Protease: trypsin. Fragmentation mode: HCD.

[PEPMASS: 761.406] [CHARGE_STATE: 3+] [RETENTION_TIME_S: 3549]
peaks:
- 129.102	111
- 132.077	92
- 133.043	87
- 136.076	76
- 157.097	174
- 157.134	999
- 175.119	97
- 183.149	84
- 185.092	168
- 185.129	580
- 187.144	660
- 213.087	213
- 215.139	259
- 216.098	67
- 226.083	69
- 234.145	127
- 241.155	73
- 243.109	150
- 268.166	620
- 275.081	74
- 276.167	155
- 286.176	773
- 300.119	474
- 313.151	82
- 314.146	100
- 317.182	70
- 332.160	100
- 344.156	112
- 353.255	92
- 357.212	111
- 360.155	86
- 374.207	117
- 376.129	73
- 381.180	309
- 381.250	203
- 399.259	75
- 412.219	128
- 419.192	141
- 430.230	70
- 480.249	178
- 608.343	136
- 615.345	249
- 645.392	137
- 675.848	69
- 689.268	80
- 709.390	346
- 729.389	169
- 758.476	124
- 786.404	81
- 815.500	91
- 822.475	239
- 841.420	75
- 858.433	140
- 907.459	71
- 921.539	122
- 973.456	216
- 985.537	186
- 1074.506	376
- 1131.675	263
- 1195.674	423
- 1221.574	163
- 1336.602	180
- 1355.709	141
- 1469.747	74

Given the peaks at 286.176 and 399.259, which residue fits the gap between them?
Difference 113.083, in line with leucine or isoleucine (L/I) (residue mass 113.084).

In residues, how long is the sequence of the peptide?
20 amino acid residues.

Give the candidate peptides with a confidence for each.
AITIANQTNC(+57.02)PLYITKVM(+15.99)SK, 99%

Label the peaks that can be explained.
y1-H2O (129.102) | imm C(cam) (133.043) | imm Y (136.076) | a2 (157.134) | b2 (185.129) | IT-CO internal (187.144) | IT internal (215.139) | TN internal (216.098) | y2 (234.145) | NQ internal (243.109) | b3-H2O (268.166) | NC(+57.02) internal (275.081) | b3 (286.176) | ANQ internal (314.146) | y3-CH4SO (317.182) | NQT internal (344.156) | PLY internal (374.207) | TNC(+57.02) internal (376.129) | y3 (381.180) | b4-H2O (381.250) | b4 (399.259) | y4 (480.249) | y5 (608.343) | y6-CH4SO (645.392) | y6 (709.390) | y7-CH4SO (758.476) | y7 (822.475) | y14-NH3²⁺ (841.420) | y8-CH4SO (921.539) | y8 (985.537) | y10-CH4SO (1131.675) | y10 (1195.674) | y11 (1355.709) | y12 (1469.747)

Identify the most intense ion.
m/z 157.134, ion a2, the first 2 residues (AI), charge 1+, minus CO.

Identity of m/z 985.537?
It is y8 at m/z 985.537: the last 8 residues (YITKVMSK), charge 1+.

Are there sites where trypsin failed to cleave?
Missed sites: 1, after K16.

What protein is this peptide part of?
Dihydropyrimidinase-related protein 2 (DPYSL2, Q16555), residues 239 to 258.